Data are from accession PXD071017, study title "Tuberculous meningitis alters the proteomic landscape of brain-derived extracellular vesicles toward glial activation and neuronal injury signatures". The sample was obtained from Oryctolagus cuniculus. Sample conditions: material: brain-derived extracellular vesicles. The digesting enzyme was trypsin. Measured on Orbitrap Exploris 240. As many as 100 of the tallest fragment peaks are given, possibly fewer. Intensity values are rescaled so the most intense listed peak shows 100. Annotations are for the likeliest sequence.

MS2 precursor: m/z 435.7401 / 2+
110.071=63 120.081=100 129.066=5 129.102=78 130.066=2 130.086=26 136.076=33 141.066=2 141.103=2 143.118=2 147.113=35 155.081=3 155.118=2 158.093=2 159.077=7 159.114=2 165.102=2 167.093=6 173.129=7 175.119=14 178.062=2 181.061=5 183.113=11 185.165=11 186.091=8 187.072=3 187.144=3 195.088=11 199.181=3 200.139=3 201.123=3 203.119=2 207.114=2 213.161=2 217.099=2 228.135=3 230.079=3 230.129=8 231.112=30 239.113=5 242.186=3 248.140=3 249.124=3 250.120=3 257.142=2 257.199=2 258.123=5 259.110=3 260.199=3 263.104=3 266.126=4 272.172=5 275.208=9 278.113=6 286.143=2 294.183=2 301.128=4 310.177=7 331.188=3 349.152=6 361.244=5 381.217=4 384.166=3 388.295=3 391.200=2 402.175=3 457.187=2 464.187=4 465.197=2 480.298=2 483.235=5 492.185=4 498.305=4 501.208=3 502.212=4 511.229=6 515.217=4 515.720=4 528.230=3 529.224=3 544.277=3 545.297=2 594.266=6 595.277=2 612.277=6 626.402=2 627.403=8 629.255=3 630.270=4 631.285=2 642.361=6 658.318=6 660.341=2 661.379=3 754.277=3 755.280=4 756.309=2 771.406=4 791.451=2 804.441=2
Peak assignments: 147.11 [y1 +K] | 310.18 [y2 +Y] | 381.22 [y3 +A] | 544.28 [y4 +Y] | 658.32 [y5 +N] | 771.41 [y6 +L] | 213.16 [b2 +VL] | 129.10 [y1-H2O] | 130.09 [y1-NH3] | 185.17 [a2] | 136.08 [immonium Y]
Putative peptide: VLNYAYK
Assignment confidence: very strong, 99%
Other possibilities: -
Monoisotopic mass: 869.4647 Da; Bonds covered: 6 of 6; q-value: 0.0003; Protein match: Malic enzyme (ME3, A0A5F9CQD6); Residues: 552-558; Neutral mass: 869.466 Da